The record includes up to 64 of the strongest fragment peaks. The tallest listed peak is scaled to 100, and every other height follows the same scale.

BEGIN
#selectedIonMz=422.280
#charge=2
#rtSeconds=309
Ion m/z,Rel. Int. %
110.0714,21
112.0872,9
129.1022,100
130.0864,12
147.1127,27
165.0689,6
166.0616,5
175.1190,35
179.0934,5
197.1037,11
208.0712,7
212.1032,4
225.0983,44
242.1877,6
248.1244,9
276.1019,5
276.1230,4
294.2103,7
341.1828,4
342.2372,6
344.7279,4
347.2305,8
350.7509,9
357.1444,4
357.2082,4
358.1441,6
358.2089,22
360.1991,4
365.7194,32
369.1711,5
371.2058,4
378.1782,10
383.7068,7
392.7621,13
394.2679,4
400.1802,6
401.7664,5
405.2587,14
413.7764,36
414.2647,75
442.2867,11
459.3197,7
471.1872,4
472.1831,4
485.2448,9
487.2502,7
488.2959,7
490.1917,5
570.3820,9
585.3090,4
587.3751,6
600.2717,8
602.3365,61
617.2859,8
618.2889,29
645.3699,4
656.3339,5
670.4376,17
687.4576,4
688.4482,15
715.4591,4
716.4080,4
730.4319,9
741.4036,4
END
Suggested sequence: KLATVRR
Confidence in the match: fairly confident, 90%
Other possibilities: n/a
PTMs: none | Molecular formula: C36H70N14O9 | Matched intensity: 15% | Cleavages seen: 4 of 6 | Order not fixed by the main ion series: A3-T4, V5-R6
Identified fragments:
175.1190: y1 +R
715.4591: y6
242.1877: b2 +KL
414.2647: b4 +AT
112.0872: imm(R-NH3)

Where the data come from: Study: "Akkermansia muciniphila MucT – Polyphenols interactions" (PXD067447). The sample comes from Akkermansia muciniphila ATCC BAA-835. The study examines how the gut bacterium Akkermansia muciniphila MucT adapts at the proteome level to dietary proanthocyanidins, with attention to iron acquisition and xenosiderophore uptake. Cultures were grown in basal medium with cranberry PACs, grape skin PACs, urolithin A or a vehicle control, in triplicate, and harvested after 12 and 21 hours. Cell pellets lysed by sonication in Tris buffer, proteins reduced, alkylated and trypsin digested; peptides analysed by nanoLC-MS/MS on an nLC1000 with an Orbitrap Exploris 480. Experimental condition: strain: MucT (ATCC BAA-835); material: cells; medium: basal medium; treatment: vehicle control; time: 21 h. Digestion of the proteins employed trypsin. MS/MS on Orbitrap Exploris 480, fragmentation by HCD.